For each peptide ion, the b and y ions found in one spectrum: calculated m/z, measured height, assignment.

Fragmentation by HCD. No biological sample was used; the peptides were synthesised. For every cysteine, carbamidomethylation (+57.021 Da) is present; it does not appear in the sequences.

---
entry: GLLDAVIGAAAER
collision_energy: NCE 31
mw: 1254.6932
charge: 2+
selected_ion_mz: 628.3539
ms2:
  171.113: 18  # b2
  175.119: 13  # y1
  284.197: 10  # b3
  304.162: 2  # y2
  375.199: 6  # y3
  399.224: 19  # b4
  446.236: 9  # y4
  470.261: 17  # b5
  517.273: 13  # y5
  569.329: 19  # b6
  574.294: 92  # y6
  682.413: 3  # b7
  687.378: 100  # y7
  786.447: 42  # y8
  857.484: 25  # y9
  972.511: 35  # y10
  1085.595: 8  # y11

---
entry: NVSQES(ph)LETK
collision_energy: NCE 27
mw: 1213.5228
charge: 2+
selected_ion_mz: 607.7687
ms2:
  147.113: 10  # y1
  214.119: 45  # b2
  248.160: 9  # y2
  301.151: 5  # b3
  377.203: 5  # y3
  490.287: 3  # y4
  501.213: 8  # y8^2
  657.286: 6  # y5
  786.328: 6  # y6
  1001.419: 100  # y8

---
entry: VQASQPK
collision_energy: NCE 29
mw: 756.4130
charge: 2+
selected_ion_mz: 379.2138
ms2:
  147.113: 13  # y1
  228.134: 26  # b2
  244.166: 87  # y2
  299.171: 1  # b3
  329.680: 2  # y6^2
  372.224: 2  # y3
  459.256: 16  # y4
  530.293: 100  # y5
  658.352: 45  # y6

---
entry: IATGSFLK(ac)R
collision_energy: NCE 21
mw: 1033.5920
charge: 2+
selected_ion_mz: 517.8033
ms2:
  175.119: 8  # y1
  185.128: 54  # b2
  286.176: 15  # b3
  343.198: 2  # b4
  345.224: 7  # y2
  425.743: 70  # y7^2
  430.230: 4  # b5
  458.309: 15  # y3
  461.261: 15  # y8^2
  605.377: 17  # y4
  692.409: 16  # y5
  749.430: 30  # y6
  850.478: 100  # y7
  860.488: 2  # b8
  921.515: 25  # y8

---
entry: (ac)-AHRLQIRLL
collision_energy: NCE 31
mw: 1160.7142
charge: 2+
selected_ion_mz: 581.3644
ms2:
  245.186: 12  # y2
  251.114: 16  # b2
  324.682: 13  # b5^2
  381.224: 12  # b6^2
  401.287: 13  # y3
  407.215: 25  # b3
  456.311: 7  # y7^2
  459.275: 100  # b7^2
  514.371: 15  # y4
  515.817: 30  # b8^2
  642.430: 21  # y5
  648.358: 18  # b5
  755.514: 51  # y6
  761.442: 15  # b6

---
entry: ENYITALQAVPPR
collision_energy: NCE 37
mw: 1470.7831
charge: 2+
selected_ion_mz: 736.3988
ms2:
  175.119: 24  # y1
  244.093: 55  # b2
  272.172: 7  # y2
  369.224: 100  # y3
  407.156: 19  # b3
  468.293: 9  # y4
  539.330: 17  # y5
  667.389: 22  # y6
  780.473: 17  # y7
  851.510: 25  # y8
  952.557: 76  # y9
  1065.641: 23  # y10
  1228.705: 6  # y11

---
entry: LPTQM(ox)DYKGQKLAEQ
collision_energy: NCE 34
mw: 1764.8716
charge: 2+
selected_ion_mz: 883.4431
ms2:
  147.076: 100  # y1
  211.144: 66  # b2
  276.119: 24  # y2
  312.192: 33  # b3
  347.156: 19  # y3
  440.250: 32  # b4
  460.240: 16  # y4
  587.286: 11  # b5
  588.335: 47  # y5
  589.779: 2  # b10^2
  590.304: 6  # y10^2
  653.827: 53  # b11^2
  663.822: 4  # y11^2
  702.313: 26  # b6
  710.369: 25  # b12^2
  716.394: 6  # y6
  727.851: 6  # y12^2
  745.887: 30  # b13^2
  773.415: 47  # y7
  810.409: 33  # b14^2
  826.901: 41  # y14^2
  865.376: 8  # b7
  901.510: 29  # y8
  993.471: 11  # b8
  1050.492: 4  # b9
  1064.573: 30  # y9
  1178.551: 13  # b10
  1179.600: 26  # y10
  1306.646: 8  # b11
  1326.636: 13  # y11
  1419.730: 3  # b12
  1454.694: 3  # y12
  1555.742: 11  # y13

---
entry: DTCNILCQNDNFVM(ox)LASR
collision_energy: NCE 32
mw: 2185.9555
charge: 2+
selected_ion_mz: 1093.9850
ms2:
  175.119: 18  # y1
  217.082: 17  # b2
  262.151: 60  # y2
  333.188: 60  # y3
  377.113: 22  # b3
  446.272: 45  # y4
  491.155: 65  # b4
  593.308: 55  # y5
  604.240: 100  # b5
  692.376: 27  # y6
  717.324: 20  # b6
  839.444: 16  # y7
  877.354: 8  # b7
  953.487: 24  # y8
  1068.514: 20  # y9
  1182.557: 37  # y10
  1310.616: 29  # y11
  1470.646: 38  # y12
  1583.730: 23  # y13

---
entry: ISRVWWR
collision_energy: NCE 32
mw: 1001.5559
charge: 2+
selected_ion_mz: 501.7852
ms2:
  175.119: 100  # y1
  201.123: 18  # b2
  357.224: 31  # b3
  361.198: 17  # y2
  401.727: 15  # y5^2
  414.729: 2  # b6^2
  445.243: 22  # y6^2
  456.293: 12  # b4
  547.278: 38  # y3
  642.372: 52  # b5
  646.346: 53  # y4
  828.452: 51  # b6

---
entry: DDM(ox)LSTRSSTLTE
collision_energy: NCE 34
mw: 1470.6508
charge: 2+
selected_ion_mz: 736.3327
ms2:
  148.060: 42  # y1
  231.061: 8  # b2
  249.108: 100  # y2
  378.097: 58  # b3
  418.184: 3  # b7^2
  461.700: 3  # b8^2
  491.181: 4  # b4
  555.740: 1  # b10^2
  578.213: 2  # b5
  662.806: 3  # b12^2
  793.405: 6  # y7
  835.361: 6  # b7
  894.453: 12  # y8
  922.393: 3  # b8
  981.485: 29  # y9
  1009.425: 6  # b9
  1094.569: 12  # y10
  1110.473: 21  # b10
  1223.557: 14  # b11
  1324.605: 1  # b12